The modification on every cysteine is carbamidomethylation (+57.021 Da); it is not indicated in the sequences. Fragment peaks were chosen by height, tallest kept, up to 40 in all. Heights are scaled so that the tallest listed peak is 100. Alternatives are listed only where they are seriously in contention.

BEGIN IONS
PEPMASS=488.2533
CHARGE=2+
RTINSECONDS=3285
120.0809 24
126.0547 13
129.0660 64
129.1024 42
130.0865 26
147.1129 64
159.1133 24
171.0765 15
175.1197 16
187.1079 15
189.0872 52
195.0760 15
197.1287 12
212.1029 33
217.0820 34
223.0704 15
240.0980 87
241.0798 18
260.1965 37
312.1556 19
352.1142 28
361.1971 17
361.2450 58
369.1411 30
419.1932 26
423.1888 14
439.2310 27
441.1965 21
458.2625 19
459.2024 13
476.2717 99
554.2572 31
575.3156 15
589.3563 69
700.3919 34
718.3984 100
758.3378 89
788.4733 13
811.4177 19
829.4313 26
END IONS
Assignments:
* 147.11 = y1+
* 260.20 = y2+
* 361.25 = y3+
* 476.27 = y4+
* 589.36 = y5+
* 718.40 = y6+
* 129.10 = y1-H2O+
* 130.09 = y1-NH3+
* 458.26 = y4-H2O+
* 700.39 = y6-H2O+
* 829.43 = y7-NH3+
* 240.10 = b2-H2O+
* 241.08 = b2-NH3+
* 369.14 = b3-H2O+
* 189.09 = int(DT-CO)
* 217.08 = int(DT)
Candidate sequences:
- EQELDTLK (99%)
Chemical formula: C41H70N10O17
Calculated monoisotopic mass: 974.4920 Da
Precursor error: +0.0 ppm
Intensity explained: 58%
Cleavages seen: 6 of 7
Protein match: DNA topoisomerase 2-alpha (TOP2A, P11388)
Organism: Homo sapiens
Measured neutral mass: 974.492 Da
Order not fixed by the main ion series: E1-Q2

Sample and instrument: This one is from Homo sapiens. Sample conditions: strain: HEK293T; material: cells; genotype: 3x-FLAG empty vector; treatment: anti-FLAG pull-down; extract: anti-FLAG immunoprecipitation. Proteolytic enzyme: trypsin. Run on Orbitrap Fusion, fragmented with HCD.